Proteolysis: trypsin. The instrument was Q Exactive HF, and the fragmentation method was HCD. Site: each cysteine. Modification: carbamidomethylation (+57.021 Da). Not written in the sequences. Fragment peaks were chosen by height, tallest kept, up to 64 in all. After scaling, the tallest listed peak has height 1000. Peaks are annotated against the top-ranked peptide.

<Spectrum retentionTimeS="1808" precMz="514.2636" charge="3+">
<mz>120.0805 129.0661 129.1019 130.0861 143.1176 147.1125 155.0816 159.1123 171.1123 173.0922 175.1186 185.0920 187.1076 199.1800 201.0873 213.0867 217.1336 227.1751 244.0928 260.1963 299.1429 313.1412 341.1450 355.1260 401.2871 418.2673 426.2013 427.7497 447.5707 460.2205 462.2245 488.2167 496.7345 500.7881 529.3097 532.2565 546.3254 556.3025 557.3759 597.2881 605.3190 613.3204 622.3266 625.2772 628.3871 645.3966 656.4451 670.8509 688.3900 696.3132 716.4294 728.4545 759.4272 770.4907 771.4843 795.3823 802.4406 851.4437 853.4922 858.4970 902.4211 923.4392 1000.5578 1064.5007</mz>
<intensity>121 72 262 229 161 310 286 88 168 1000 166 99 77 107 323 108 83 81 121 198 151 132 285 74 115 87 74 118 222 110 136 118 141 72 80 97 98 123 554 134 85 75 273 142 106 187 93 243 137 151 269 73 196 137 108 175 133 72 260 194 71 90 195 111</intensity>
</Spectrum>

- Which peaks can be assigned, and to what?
  120.08 imm(F), 129.10 y1-H2O, 130.09 y1-NH3, 147.11 y1, 173.09 a2, 201.09 b2, 260.20 y2, 341.15 int(PDQ), 418.27 y4, 447.57 y12^3+, 488.22 int(PDQF), 500.79 y9^2+, 546.33 y5, 556.30 y10-NH3^2+, 613.32 y11-H2O^2+, 622.33 y11^2+, 625.28 int(PDQFH), 645.40 y6, 670.85 y12^2+, 696.31 int(PDQFHA), 716.43 y7, 853.49 y8, 1000.56 y9

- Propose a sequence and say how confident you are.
  AEPDQFHAVQSALK (confidence 99%)